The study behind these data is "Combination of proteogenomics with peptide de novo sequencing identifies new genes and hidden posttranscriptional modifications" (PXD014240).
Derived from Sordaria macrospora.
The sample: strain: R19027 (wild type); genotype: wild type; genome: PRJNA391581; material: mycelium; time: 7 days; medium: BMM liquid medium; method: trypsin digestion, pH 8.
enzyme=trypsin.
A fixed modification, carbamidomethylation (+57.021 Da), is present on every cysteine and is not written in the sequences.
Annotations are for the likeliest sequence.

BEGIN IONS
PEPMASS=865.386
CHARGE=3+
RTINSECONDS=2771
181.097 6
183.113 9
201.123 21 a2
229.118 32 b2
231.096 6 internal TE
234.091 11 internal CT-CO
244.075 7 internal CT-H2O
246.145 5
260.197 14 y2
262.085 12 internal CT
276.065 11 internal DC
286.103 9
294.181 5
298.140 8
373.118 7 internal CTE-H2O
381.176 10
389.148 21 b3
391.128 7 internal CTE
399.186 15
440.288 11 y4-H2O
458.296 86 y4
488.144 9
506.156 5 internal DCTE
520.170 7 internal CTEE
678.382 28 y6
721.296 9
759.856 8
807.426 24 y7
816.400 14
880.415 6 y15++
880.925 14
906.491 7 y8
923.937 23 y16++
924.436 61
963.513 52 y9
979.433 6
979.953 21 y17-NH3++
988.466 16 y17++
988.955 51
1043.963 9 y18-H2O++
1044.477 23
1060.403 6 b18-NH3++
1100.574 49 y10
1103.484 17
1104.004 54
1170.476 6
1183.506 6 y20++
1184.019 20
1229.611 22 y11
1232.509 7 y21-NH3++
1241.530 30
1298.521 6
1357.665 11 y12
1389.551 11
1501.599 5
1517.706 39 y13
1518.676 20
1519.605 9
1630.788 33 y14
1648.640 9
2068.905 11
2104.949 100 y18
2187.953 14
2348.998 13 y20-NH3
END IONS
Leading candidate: IDCTEESELCQQ(+0.98)HGVEGYPTLK [very likely]; alternatively IDCTEESELCQ(+0.98)QHGVEGYPTLK [long shot]
These differ only in where the modification sits.
Mods: deamidation on Q12
Formula: C108H168N28O42S2
Intensity explained: 60%
Cleavages seen: 17 of 21
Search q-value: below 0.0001
Measured neutral mass: 2593.136 Da
Residues whose order the peaks leave open: I1-D2, G17-Y18, P19-T20, L21-K22